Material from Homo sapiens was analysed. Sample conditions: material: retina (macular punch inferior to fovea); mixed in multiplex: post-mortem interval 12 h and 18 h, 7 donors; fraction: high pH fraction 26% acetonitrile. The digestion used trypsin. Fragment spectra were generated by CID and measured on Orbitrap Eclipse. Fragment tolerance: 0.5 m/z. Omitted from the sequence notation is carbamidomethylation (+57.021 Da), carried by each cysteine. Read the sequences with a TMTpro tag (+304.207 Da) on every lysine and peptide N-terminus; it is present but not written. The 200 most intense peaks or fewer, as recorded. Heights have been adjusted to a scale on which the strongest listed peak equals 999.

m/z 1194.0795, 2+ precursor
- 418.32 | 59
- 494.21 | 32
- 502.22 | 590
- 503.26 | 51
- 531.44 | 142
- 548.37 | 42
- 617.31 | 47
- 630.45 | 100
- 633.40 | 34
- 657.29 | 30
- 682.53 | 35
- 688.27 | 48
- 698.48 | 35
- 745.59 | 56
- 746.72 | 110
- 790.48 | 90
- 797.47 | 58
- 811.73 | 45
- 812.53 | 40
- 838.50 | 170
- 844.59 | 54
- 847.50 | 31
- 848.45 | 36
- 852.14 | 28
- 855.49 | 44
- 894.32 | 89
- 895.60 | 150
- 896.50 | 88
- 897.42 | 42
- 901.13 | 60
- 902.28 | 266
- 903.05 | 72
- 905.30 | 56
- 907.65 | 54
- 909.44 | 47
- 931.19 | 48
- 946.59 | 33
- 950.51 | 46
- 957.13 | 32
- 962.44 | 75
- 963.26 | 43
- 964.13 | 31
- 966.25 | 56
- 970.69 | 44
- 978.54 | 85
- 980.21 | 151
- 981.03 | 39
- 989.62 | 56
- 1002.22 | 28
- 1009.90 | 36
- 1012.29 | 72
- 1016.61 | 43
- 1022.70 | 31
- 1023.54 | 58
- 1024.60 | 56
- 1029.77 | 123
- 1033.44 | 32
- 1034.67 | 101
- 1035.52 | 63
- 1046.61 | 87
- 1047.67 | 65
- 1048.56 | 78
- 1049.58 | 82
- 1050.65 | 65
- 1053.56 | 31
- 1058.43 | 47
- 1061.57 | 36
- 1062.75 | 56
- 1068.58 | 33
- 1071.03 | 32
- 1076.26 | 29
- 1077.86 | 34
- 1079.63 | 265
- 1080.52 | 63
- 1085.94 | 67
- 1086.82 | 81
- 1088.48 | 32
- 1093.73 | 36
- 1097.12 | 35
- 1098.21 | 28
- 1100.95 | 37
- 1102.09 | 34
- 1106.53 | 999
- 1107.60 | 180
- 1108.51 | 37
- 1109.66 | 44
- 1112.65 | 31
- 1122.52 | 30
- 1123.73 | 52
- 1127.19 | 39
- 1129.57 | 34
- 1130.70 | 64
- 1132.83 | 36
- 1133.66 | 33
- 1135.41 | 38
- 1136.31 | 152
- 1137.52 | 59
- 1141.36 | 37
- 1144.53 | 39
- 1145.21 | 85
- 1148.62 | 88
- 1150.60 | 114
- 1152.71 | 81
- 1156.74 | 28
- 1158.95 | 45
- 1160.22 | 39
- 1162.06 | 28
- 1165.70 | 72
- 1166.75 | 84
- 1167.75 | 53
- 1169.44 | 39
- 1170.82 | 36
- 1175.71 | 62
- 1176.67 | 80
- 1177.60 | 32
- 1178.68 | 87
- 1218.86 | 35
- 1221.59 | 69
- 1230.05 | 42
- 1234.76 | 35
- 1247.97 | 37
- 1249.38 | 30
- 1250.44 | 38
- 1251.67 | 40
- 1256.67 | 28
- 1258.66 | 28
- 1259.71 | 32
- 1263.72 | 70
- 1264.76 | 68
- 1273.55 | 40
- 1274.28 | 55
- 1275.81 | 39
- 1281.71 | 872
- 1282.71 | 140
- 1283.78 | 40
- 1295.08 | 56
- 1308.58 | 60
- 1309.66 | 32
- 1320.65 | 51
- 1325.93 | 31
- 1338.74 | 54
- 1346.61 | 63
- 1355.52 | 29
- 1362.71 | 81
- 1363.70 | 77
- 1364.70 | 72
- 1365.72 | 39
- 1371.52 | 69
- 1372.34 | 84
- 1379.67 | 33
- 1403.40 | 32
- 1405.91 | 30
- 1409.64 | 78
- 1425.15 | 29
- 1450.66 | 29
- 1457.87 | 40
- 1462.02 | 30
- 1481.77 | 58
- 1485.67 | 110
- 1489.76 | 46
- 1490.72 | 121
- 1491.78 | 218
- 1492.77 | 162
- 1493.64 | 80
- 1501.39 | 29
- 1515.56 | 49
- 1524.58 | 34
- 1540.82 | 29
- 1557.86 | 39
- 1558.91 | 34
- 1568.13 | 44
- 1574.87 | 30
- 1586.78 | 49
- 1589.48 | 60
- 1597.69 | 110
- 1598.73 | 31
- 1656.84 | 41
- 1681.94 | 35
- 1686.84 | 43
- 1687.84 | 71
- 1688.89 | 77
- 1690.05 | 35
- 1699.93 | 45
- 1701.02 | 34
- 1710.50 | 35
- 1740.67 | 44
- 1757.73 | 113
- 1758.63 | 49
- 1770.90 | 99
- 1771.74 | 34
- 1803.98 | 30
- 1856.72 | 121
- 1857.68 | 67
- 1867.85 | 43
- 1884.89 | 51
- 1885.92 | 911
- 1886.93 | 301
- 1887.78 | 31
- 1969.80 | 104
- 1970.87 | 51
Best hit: LIVCGMTSN[Deamidated]GFTIADPDDR, probability 99%
Molecular formula: C95[13C]7H164N24[15N]2O35S2 | Bonds covered: 15 of 18 | Protein's organism: Homo sapiens
Peak assignments:
| m/z | ion |
|---|---|
| 418.32 | b1+ |
| 502.22 | y4+ |
| 503.26 | y4+ isotope |
| 531.44 | b2+ |
| 617.31 | y5+ |
| 630.45 | b3+ |
| 688.27 | y6+ |
| 790.48 | b4+ |
| 847.50 | b5+ |
| 902.28 | y8+ |
| 950.51 | a6+ |
| 978.54 | b6+ |
| 1049.58 | y9+ |
| 1050.65 | y9+ isotope |
| 1061.57 | b7-H2O+ |
| 1079.63 | b7+ |
| 1080.52 | b7+ isotope |
| 1088.48 | y10-H2O+ |
| 1106.53 | y10+ |
| 1107.60 | y10+ isotope |
| 1148.62 | b8-H2O+ |
| 1166.75 | b8+ |
| 1167.75 | b8+ isotope |
| 1221.59 | y11+ |
| 1263.72 | b9-H2O+ |
| 1264.76 | b9-H2O+ isotope |
| 1281.71 | b9+ |
| 1282.71 | b9+ isotope |
| 1308.58 | y12+ |
| 1309.66 | y12+ isotope |
| 1320.65 | b10-H2O+ |
| 1338.74 | b10+ |
| 1409.64 | y13+ |
| 1485.67 | b11+ |
| 1586.78 | b12+ |
| 1597.69 | y15+ |
| 1598.73 | y15+ isotope |
| 1681.94 | b13-H2O+ |
| 1699.93 | b13+ |
| 1701.02 | b13+ isotope |
| 1740.67 | y16-NH3+ |
| 1757.73 | y16+ |
| 1758.63 | y16+ isotope |
| 1770.90 | b14+ |
| 1771.74 | b14+ isotope |
| 1856.72 | y17+ |
| 1857.68 | y17+ isotope |
| 1885.92 | b15+ |
| 1886.93 | b15+ isotope |
| 1969.80 | y18+ |
| 1970.87 | y18+ isotope |